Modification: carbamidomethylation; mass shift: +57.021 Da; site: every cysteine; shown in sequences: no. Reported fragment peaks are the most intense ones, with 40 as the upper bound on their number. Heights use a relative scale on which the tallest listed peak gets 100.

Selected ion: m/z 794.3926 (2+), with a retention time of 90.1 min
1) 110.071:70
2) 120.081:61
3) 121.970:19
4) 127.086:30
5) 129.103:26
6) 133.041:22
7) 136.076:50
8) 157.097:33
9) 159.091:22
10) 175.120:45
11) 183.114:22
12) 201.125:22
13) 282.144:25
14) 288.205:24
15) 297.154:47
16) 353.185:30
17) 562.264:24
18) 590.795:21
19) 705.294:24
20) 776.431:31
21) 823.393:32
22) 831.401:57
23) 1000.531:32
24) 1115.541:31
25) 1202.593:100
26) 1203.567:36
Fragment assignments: 129.103: a2; 157.097: b2; 175.120: y1; 288.205: y2; 297.154: b4-H2O; 831.401: b10; 1000.531: y9; 1115.541: y10; 1202.593: y11; 1203.567: b13
Best match: VGASASDGSVCVLD[Dehydrated]LR
Certainty: uncertain
Alternative assignments: VGASASDGS[Dehydrated]VCVLDLR (outside chance)
The peaks do not settle the modification site.
Neutral mass: 1586.771 Da

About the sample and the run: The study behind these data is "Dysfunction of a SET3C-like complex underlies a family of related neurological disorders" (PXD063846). The material is from Mus musculus. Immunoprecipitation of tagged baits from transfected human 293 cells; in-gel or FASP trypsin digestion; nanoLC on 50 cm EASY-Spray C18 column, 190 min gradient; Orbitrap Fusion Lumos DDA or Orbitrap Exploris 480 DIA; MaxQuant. The sample: strain: Flp-In T-REx 293; material: cells; genotype: TBLR1 knockout; treatment: bait: wild-type TBLR1-mCherry. For digestion, trypsin was used. How were the ions fragmented? By HCD.